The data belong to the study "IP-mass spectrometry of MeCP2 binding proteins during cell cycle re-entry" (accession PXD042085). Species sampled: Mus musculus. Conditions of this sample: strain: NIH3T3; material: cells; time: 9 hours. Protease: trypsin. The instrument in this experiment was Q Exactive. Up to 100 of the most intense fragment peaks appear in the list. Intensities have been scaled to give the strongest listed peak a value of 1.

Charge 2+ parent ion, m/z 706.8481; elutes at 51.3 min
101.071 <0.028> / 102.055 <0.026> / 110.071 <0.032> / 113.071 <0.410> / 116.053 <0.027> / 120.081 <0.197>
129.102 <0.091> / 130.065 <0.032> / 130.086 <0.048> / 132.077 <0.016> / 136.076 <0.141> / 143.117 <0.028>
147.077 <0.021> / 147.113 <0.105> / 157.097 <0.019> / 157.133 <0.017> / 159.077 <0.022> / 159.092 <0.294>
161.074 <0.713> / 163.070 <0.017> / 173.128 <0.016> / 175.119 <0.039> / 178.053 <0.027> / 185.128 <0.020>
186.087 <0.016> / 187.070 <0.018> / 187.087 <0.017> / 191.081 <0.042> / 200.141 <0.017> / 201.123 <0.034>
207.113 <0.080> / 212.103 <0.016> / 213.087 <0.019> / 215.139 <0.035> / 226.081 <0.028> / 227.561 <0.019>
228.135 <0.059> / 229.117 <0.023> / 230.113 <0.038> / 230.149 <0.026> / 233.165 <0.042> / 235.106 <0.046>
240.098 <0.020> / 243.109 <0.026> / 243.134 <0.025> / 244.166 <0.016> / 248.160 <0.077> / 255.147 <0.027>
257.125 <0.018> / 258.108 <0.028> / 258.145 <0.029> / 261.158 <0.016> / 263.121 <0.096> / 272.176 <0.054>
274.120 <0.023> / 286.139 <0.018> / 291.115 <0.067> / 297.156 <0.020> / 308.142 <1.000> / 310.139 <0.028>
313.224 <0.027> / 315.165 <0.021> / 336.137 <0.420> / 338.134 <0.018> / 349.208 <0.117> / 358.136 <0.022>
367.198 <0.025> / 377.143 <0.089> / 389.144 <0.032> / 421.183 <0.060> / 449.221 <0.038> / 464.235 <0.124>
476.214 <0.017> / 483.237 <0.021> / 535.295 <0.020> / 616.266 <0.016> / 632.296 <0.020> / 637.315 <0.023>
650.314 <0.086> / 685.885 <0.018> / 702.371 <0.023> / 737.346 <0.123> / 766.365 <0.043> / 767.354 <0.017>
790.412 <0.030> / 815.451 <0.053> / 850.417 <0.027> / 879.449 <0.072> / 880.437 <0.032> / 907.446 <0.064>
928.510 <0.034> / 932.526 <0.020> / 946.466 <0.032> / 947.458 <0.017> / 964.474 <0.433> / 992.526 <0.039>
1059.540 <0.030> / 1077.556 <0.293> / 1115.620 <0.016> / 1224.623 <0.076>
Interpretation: (+57.02)-MFIGGLSWDTTK (0.70); M(+57.02)FIGGLSWDTTK (0.15)
These differ only in where the modification sits.
Species: Mus musculus | Observed mass: 1411.682 Da
Peak annotations, taking the likeliest candidate: 147.113 y1, 248.160 y2, 349.208 y3, 464.235 y4, 650.314 y5, 737.346 y6, 907.446 y8, 964.474 y9, 1077.556 y10, 1224.623 y11, 336.137 b2, 449.221 b3, 129.102 y1-H2O, 130.086 y1-NH3, 230.149 y2-H2O, 946.466 y9-H2O, 1059.540 y10-H2O, 161.074 a1, 308.142 a2, 173.128 int(LS-CO), 201.123 int(LS), 228.135 int(IGG), 233.165 int(FI-CO), 258.145 int(GLS), 261.158 int(FI), 274.120 int(SW), 315.165 int(GGLS), 389.144 int(SWD), 120.081 immonium F, 159.092 immonium W